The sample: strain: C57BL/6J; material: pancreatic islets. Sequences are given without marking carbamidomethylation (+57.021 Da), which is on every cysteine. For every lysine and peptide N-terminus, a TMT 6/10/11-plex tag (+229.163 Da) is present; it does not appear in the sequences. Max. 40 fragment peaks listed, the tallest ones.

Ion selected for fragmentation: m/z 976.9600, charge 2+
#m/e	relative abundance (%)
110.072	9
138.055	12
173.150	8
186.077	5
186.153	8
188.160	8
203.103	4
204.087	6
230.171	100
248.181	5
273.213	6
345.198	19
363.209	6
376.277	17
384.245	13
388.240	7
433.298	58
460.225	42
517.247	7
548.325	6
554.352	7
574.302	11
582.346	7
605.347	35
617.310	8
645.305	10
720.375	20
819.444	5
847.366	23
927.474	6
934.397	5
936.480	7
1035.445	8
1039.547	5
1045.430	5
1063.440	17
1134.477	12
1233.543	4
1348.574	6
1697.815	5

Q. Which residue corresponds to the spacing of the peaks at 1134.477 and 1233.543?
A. The step is 99.066; valine (V) has residue mass 99.068 and matches it.

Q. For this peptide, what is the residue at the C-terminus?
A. Lysine, K.

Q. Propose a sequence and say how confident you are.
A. DDGQSDSQ[Deamidated]AVDGDGK
P(correct): 99%
Competing matches: none close

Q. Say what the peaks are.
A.
  376.277 y1
  433.298 y2
  548.325 y3
  605.347 y4
  720.375 y5
  819.444 y6
  345.198 b1
  460.225 b2
  517.247 b3
  645.305 b4
  847.366 b6
  934.397 b7
  1063.440 b8
  1134.477 b9
  1233.543 b10
  1348.574 b11
  1045.430 b8-H2O
  617.310 a4
  1035.445 a8
  230.171 intact tag